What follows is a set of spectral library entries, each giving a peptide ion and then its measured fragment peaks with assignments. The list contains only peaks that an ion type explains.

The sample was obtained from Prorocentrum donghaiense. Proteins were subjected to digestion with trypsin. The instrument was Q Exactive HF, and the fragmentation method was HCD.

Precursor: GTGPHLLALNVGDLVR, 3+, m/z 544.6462
'110.071': 66 (imm H) | '129.102': 607 (internal VG-CO) | '157.097': 82 (internal VG)
'159.077': 45 (b2) | '175.118': 376 (y1) | '228.134': 65 (internal LN)
'257.162': 52 (y2-NH3) | '274.187': 81 (y2) | '286.140': 74 (internal GDL)
'387.269': 396 (y3) | '393.185': 40 (internal TGPH) | '502.298': 142 (y4)
'559.318': 999 (y5) | '563.296': 76 (b6) | '658.384': 280 (y6)
'676.378': 62 (b7) | '719.414': 53 (a8) | '747.419': 320 (b8)
'755.405': 75 (y7-NH3) | '772.424': 181 (y7) | '860.495': 208 (b9)
'957.523': 59 (b10-NH3) | '974.543': 182 (b10)
Chance of being right: 0.99

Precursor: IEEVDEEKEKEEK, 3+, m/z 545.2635
'101.108': 37 (imm K) | '102.055': 183 (imm E) | '129.102': 999 (y1-H2O)
'130.086': 323 (y1-NH3) | '147.113': 505 (y1) | '215.139': 747 (a2)
'243.133': 356 (b2) | '258.144': 306 (y2-H2O) | '276.155': 196 (y2)
'372.180': 34 (b3) | '374.120': 28 (internal DEE) | '387.190': 123 (y3-H2O)
'405.198': 71 (y3) | '515.283': 39 (y4-H2O) | '533.293': 81 (y4)
'644.329': 82 (y5-H2O) | '662.331': 146 (y5) | '687.331': 30 (y11-H2O++)
'696.329': 33 (y11++) | '760.846': 30 (y12++) | '790.437': 128 (y6)
'919.483': 85 (y7) | '1048.522': 46 (y8) | '1163.557': 125 (y9)
'1245.564': 30 (y10-NH3) | '1262.616': 40 (y10)
Chance of being right: 0.99

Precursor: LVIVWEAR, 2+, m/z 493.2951
'159.092': 43 (imm W) | '175.118': 188 (y1) | '185.165': 999 (a2)
'213.159': 497 (b2) | '246.156': 257 (y2) | '316.129': 39 (internal WE)
'326.243': 64 (b3) | '375.198': 22 (y3) | '387.164': 21 (internal WEA)
'544.252': 27 (y4-NH3) | '561.277': 357 (y4) | '660.345': 336 (y5)
'773.430': 581 (y6) | '872.491': 35 (y7)
Chance of being right: 0.99

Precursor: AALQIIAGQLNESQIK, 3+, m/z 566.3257
'101.071': 659 (imm Q) | '102.055': 100 (imm E) | '115.087': 318 (a2)
'129.102': 999 (y1-H2O) | '130.086': 199 (y1-NH3) | '143.081': 150 (b2)
'147.112': 521 (y1) | '242.149': 509 (internal IAG) | '256.165': 317 (b3)
'257.123': 184 (internal AGQ) | '260.197': 88 (y2) | '355.231': 92 (internal LQI)
'384.222': 175 (b4) | '469.314': 93 (a5) | '475.284': 329 (y4)
'497.309': 199 (b5) | '604.328': 171 (y5) | '610.390': 92 (b6)
'718.371': 646 (y6) | '831.451': 179 (y7)
Chance of being right: 0.99